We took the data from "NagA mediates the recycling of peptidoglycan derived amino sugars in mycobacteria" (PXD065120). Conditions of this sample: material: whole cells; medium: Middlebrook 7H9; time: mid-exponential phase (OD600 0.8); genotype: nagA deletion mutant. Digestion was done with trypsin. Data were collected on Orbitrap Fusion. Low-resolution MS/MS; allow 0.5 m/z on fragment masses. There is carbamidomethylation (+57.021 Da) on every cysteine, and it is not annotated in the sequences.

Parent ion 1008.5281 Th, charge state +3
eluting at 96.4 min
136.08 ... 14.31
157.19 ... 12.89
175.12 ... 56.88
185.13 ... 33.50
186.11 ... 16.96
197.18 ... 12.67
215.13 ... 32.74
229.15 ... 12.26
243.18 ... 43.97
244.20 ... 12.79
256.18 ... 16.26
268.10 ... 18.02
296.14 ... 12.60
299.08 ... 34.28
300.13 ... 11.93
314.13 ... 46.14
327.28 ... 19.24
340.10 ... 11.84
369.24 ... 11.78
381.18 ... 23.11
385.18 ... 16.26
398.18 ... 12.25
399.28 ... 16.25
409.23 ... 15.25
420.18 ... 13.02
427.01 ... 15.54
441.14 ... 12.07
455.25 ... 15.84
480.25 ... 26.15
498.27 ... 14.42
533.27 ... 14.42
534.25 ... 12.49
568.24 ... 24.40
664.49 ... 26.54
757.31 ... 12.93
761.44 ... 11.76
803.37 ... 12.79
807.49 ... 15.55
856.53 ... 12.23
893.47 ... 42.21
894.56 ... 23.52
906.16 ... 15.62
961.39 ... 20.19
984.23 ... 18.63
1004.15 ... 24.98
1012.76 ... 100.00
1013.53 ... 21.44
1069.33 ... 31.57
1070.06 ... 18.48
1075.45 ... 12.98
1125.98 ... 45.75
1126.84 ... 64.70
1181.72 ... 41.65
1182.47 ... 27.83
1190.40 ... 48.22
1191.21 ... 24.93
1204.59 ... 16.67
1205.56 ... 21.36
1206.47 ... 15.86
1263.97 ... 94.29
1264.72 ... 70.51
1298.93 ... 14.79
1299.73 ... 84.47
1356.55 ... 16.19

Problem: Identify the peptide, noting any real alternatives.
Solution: ELALAFQNLGGVVVAVDRYDAPAHGVADR
Match confidence: firm

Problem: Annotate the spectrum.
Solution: y20++ at 1012.76, y24++ at 1263.97, y1 at 175.12, y23++ at 1190.40, b3 at 314.13, y22++ at 1125.98, b2 at 243.18, y9 at 893.47, a2 at 215.13, y21++ at 1069.33, y12++ at 664.49, b5-H2O at 480.25, y9 isotope at 894.56, y19++ at 984.23, a4 at 399.28, y17++ at 906.16, b4-H2O at 409.23, b5 at 498.27, imm Y at 136.08, y1-H2O at 157.19, b3-H2O at 296.14, y16++ at 856.53

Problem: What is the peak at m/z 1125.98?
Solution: At m/z 1125.98 the ion is y22++, which denotes the last 22 residues (NLGGVVVAVDRYDAPAHGVADR), charge 2+.

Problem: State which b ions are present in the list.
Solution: b2, b3 and b5.

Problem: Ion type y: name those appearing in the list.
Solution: y1, y9, y12, y16, y17, y19, y20, y21, y22, y23 and y24.

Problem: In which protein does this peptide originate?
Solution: Phosphoribosylglycinamide formyltransferase 2 Purt (purT, I7F6L3), residues 110 to 138.